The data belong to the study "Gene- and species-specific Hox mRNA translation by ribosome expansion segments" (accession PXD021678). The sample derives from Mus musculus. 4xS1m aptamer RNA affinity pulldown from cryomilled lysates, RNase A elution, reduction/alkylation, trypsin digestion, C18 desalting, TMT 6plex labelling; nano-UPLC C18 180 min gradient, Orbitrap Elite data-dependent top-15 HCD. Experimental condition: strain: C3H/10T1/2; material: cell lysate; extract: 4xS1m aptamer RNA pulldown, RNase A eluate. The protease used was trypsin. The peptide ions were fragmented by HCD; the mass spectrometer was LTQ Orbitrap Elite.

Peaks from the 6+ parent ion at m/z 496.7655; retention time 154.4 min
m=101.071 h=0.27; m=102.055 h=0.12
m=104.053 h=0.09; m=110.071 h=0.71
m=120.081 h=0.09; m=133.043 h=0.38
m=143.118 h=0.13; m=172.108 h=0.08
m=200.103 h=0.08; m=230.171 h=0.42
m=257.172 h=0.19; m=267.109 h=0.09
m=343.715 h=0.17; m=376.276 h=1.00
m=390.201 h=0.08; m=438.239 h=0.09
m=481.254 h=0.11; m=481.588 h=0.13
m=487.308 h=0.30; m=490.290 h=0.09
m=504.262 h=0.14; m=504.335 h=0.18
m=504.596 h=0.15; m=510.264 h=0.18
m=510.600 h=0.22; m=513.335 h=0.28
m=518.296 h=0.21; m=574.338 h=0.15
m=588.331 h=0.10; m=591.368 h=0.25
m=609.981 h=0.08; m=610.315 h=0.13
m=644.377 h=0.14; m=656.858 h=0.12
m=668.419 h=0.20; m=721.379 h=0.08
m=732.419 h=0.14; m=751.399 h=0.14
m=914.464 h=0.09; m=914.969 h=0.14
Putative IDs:
1) C(+57.02)K(+229.16)PVNTFVHESLADVQAVC(+57.02)SQK(+229.16) - fairly confident, 90%
Modifications: carbamidomethylation on C1, a TMT 6/10/11-plex tag on K2, carbamidomethylation on C19 and a TMT 6/10/11-plex tag on K22
Molecular formula: C123[13C]8H213N33[15N]2O39S2
Mass error: +2.8 ppm
Share of listed intensity explained: 77%
Residues whose order the peaks leave open: C1-K2, P3-V8, L12-D14, V15-V18
Peak identities: 376.276 y1 | 504.335 y2 | 591.368 y3 | 751.399 y4 | 518.296 b2 | 588.331 b8++ | 656.858 b9++ | 438.239 b9+++ | 721.379 b10++ | 481.254 b10+++ | 510.264 b11+++ | 914.464 b14++ | 609.981 b14+++ | 487.308 y2-NH3 | 574.338 y3-NH3 | 133.043 a1 | 172.108 internal-QA-CO | 200.103 internal-QA | 267.109 internal-HE | 101.071 immonium Q | 102.055 immonium E | 110.071 immonium H | 120.081 immonium F | 230.171 whole tag | 481.588 b10+++ isotope | 510.600 b11+++ isotope | 610.315 b14+++ isotope | 914.969 b14++ isotope